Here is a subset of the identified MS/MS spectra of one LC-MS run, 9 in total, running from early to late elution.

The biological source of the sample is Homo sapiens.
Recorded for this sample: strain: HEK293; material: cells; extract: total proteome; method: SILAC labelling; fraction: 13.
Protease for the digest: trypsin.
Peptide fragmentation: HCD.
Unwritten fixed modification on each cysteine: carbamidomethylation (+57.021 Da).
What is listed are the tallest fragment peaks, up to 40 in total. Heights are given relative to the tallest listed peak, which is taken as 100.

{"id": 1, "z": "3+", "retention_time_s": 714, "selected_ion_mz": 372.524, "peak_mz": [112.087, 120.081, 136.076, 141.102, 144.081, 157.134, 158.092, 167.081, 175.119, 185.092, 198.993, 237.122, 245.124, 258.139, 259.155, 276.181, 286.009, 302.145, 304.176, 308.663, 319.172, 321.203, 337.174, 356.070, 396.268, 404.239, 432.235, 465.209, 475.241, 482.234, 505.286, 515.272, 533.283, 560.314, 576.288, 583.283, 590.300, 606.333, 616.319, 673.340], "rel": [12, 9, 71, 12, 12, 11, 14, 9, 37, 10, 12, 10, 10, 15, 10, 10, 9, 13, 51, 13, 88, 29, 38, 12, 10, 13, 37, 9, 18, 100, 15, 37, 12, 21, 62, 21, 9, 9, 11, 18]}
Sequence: RFQTTYGSR
How sure: 0.99
Protein: Vesicle-associated membrane protein 7 (VAMP7, P51809) | Residues: 85-93
Ion assignments: immonium R-17 at 112.087, immonium F at 120.081, immonium Y at 136.076, b2-17^2 at 144.081, y1-17 at 158.092, y1 at 175.119, y2-17 at 245.124, b4-18^2 at 258.139, a2 at 276.181, y3-17 at 302.145, b2 at 304.176, b5-18^2 at 308.663, y3 at 319.172, a3 at 404.239, b3 at 432.235, y4-17 at 465.209, y4 at 482.234, a4 at 505.286, b4-18 at 515.272, b4 at 533.283, y5 at 583.283, b5-18 at 616.319

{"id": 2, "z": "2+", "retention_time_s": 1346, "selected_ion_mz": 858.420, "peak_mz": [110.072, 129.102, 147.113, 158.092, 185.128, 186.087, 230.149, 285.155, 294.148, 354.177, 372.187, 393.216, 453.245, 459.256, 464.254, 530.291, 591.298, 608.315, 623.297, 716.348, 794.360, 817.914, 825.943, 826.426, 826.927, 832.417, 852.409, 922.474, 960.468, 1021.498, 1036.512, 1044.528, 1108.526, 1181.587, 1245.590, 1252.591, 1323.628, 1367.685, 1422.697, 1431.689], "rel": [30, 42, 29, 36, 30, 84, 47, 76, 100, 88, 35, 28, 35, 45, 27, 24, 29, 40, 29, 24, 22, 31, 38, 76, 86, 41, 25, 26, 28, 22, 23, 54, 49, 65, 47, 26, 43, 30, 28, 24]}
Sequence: NAVSVHSNLNSEAVM[Oxidation]K
How sure: 0.99
Protein: Deoxynucleotidyltransferase terminal-interacting protein 2 (DNTTIP2, Q5QJE6) | Residues: 346-361
Ion assignments: immonium H at 110.072, y1-18 at 129.102, y1 at 147.113, a2 at 158.092, b2 at 186.087, y2-64 at 230.149, b3 at 285.155, y2 at 294.148, b4-18 at 354.177, b4 at 372.187, y3 at 393.216, b5-18 at 453.245, y4 at 464.254, y11-64^2 at 591.298, b6 at 608.315, y11^2 at 623.297, y13^2 at 716.348, prec-64^2 at 826.426, prec-64^2 iso1 at 826.927, b9 at 922.474, y9 at 1021.498, b10 at 1036.512, y10-64 at 1044.528, y10 at 1108.526, y11-64 at 1181.587, y11 at 1245.590, b12 at 1252.591, b13 at 1323.628, y13-64 at 1367.685, b14 at 1422.697, y13 at 1431.689

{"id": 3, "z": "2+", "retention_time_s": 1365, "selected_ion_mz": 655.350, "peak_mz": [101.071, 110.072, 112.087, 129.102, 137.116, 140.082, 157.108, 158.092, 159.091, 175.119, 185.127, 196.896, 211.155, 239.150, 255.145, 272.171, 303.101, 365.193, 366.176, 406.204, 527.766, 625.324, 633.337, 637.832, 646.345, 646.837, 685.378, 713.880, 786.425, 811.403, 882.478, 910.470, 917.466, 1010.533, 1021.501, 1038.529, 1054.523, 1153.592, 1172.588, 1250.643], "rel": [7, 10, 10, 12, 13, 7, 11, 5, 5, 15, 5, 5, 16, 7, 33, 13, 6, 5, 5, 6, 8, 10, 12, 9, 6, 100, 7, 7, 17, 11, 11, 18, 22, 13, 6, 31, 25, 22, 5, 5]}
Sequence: RVHMTWVQPR
How sure: 0.99
Protein: 26S proteasome non-ATPase regulatory subunit 13 (PSMD13, Q9UNM6) | Residues: 330-339
Ion assignments: immonium Q at 101.071, immonium H at 110.072, immonium R-17 at 112.087, y1-18 at 157.108, y1-17 at 158.092, immonium W at 159.091, y1 at 175.119, b2-17 at 239.150, y2-17 at 255.145, y2 at 272.171, b6^2 at 406.204, y8^2 at 527.766, b5 at 625.324, prec-18^2 at 646.345, prec-17^2 at 646.837, y5 at 685.378, y6 at 786.425, b6 at 811.403, a7 at 882.478, b7 at 910.470, y7 at 917.466, a8 at 1010.533, b8-17 at 1021.501, b8 at 1038.529, y8 at 1054.523, y9 at 1153.592

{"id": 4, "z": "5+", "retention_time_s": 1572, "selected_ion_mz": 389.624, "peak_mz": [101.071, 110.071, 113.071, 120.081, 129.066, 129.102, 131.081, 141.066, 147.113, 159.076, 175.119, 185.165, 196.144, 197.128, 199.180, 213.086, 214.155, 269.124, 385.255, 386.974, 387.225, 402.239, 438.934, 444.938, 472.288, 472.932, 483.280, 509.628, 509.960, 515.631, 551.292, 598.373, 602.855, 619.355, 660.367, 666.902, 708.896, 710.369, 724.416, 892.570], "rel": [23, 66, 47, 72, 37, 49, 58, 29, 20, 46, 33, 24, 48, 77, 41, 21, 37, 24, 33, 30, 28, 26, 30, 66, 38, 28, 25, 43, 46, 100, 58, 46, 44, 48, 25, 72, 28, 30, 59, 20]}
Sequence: GTQIPDHFRPPLRKPGK
How sure: 0.90
Protein: Probable fibrosin-1 (FBRS, Q9HAH7) | Residues: 69-85
Ion assignments: immonium Q at 101.071, immonium H at 110.071, immonium F at 120.081, y1-18 at 129.102, a2 at 131.081, b2-18 at 141.066, y1 at 147.113, b2 at 159.076, int(PD) at 213.086, b3-18 at 269.124, y11^3 at 444.938, y12^3 at 483.280, y13^3 at 515.631, y10^2 at 598.373, y11^2 at 666.902, y12^2 at 724.416, y8 at 892.570

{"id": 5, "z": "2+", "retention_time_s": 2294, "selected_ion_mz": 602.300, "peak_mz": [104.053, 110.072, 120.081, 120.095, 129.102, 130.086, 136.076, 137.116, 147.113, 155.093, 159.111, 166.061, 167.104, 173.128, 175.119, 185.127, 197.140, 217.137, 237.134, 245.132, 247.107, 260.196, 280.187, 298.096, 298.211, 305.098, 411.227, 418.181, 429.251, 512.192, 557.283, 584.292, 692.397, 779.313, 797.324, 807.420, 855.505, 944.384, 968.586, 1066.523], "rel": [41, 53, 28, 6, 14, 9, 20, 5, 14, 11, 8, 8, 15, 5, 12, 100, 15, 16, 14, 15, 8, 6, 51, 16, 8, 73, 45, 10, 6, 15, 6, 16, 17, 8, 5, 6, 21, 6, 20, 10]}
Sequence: HCVDPTSFLK
How sure: 0.90
Protein: Small subunit processome component 20 homolog (UTP20, O75691) | Residues: 1383-1392
Ion assignments: immonium H at 110.072, immonium F at 120.081, y1-18 at 129.102, y1-17 at 130.086, y1 at 147.113, y2 at 260.196, b2 at 298.096, b4 at 512.192, y6 at 692.397, b7-18 at 779.313, b7 at 797.324, y7 at 807.420, b8 at 944.384, y9 at 1066.523

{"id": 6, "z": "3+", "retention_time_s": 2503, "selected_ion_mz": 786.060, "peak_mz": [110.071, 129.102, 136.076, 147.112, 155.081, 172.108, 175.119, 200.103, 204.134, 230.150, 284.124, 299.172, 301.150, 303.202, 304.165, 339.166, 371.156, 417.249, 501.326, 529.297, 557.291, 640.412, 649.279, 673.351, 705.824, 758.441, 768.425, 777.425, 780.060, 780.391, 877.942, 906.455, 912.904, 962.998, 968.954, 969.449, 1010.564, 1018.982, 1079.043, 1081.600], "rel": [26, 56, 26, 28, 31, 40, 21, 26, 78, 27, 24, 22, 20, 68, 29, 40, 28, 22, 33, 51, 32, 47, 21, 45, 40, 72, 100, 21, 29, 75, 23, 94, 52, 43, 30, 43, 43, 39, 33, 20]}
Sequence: QATMLGSHDELRSPSACLVVGK
How sure: 0.90
Protein: DNA-directed RNA polymerase I subunit RPA1 (POLR1A, O95602) | Residues: 1683-1704
Ion assignments: immonium H at 110.071, y1-18 at 129.102, y1 at 147.112, a2 at 172.108, b2 at 200.103, y2 at 204.134, b3-17 at 284.124, b3 at 301.150, y3 at 303.202, prec-18^3 at 780.060, prec-17^3 at 780.391, y16^2 at 877.942, y17^2 at 906.455, b17-17^2 at 912.904, y18^2 at 962.998, b18-18^2 at 968.954, b18-17^2 at 969.449, b19-17^2 at 1018.982, y20^2 at 1079.043

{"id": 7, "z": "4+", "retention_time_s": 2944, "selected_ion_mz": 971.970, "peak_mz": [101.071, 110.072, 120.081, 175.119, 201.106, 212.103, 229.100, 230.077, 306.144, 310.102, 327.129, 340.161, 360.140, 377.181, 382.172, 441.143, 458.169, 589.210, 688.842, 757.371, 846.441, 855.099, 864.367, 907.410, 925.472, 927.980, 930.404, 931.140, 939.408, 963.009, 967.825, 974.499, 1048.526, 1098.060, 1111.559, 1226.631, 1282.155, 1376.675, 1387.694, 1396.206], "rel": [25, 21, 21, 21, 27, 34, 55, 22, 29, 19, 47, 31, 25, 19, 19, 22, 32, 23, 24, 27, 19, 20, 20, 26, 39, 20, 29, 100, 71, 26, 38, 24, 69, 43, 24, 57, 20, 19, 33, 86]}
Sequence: NDPMMSFAAQPNQGSLVNQNLLHHQHQTQGALGGSR via the M+1 peak
How sure: 0.90
Protein: Forkhead box protein O3 (FOXO3, O43524) | Residues: 513-548
Ion assignments: immonium Q at 101.071, immonium H at 110.072, immonium F at 120.081, y1 at 175.119, int(PM-28) at 201.106, int(PN) at 212.103, int(PM) at 229.100, b2 at 230.077, int(SFA) at 306.144, b3-17 at 310.102, b3 at 327.129, int(QPN) at 340.161, int(PMM) at 360.140, int(SFAA) at 377.181, b4-17 at 441.143, b4 at 458.169, b5 at 589.210, y13^2 at 688.842, y14^2 at 757.371, y9 at 846.441, y26^3 at 931.140, y10 at 974.499, y19^2 at 1048.526, y20^2 at 1098.060, y11 at 1111.559, y23^2 at 1226.631, y24-17^2 at 1282.155, y13 at 1376.675, y26-17^2 at 1387.694, y26^2 at 1396.206

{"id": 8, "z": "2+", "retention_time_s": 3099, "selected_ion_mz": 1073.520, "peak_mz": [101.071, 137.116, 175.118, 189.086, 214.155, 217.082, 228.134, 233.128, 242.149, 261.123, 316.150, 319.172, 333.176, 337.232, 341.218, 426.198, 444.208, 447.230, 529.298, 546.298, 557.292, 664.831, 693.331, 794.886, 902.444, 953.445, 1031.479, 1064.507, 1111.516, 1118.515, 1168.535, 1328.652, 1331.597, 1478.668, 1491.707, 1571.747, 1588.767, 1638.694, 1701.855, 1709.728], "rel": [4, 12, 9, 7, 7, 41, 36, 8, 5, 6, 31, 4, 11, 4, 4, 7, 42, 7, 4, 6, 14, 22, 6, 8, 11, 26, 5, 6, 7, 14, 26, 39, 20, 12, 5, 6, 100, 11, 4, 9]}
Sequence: SEVQIPYPLSENNQVQSGR via the M+1 peak
How sure: 0.90
Protein: Squalene monooxygenase (SQLE, Q14534) | Residues: 204-222
Ion assignments: immonium Q at 101.071, y1 at 175.118, a2 at 189.086, int(QI-28) at 214.155, b2 at 217.082, int(VQ) at 228.134, int(PY-28) at 233.128, int(QI) at 242.149, int(PY) at 261.123, b3 at 316.150, y3 at 319.172, int(VQI) at 341.218, b4-18 at 426.198, b4 at 444.208, y4 at 447.230, a5 at 529.298, y5 at 546.298, b5 at 557.292, y12^2 at 664.831, y14^2 at 794.886, y8 at 902.444, y9 at 1031.479, prec-17^2 at 1064.507, y10 at 1118.515, y12 at 1328.652, y13 at 1491.707, y14-17 at 1571.747, y14 at 1588.767, y15 at 1701.855

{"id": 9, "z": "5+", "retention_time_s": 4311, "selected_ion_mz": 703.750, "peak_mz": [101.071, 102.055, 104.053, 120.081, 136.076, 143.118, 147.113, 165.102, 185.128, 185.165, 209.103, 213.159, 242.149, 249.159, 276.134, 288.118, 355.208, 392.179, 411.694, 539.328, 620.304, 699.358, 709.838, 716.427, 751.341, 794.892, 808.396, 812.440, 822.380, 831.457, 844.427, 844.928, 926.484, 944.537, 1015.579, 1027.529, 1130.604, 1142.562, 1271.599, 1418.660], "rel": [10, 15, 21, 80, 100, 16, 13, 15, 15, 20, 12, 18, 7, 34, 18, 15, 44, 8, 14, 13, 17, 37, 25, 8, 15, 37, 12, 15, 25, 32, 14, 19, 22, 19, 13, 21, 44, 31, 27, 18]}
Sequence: FQSSAVMALQEASEAYLVGLFEDTNLCAIHAK via the M+1 peak
How sure: 0.90
Protein: Histone H3.2 (H3C15, Q71DI3) | Residues: 85-116
Ion assignments: immonium Q at 101.071, immonium E at 102.055, immonium M at 104.053, immonium F at 120.081, immonium Y at 136.076, y1 at 147.113, int(AL) at 185.128, int(LV-28) at 185.165, int(HA) at 209.103, int(LV) at 213.159, int(LQ) at 242.149, b2 at 276.134, int(EAS) at 288.118, y3 at 355.208, y5 at 539.328, b6 at 620.304, y6 at 699.358, y12^2 at 709.838, b7 at 751.341, y14^2 at 794.892, y7 at 812.440, b8 at 822.380, y15^2 at 844.427, y15^2 iso1 at 844.928, y8 at 926.484, y9 at 1027.529, y10 at 1142.562, y11 at 1271.599, y12 at 1418.660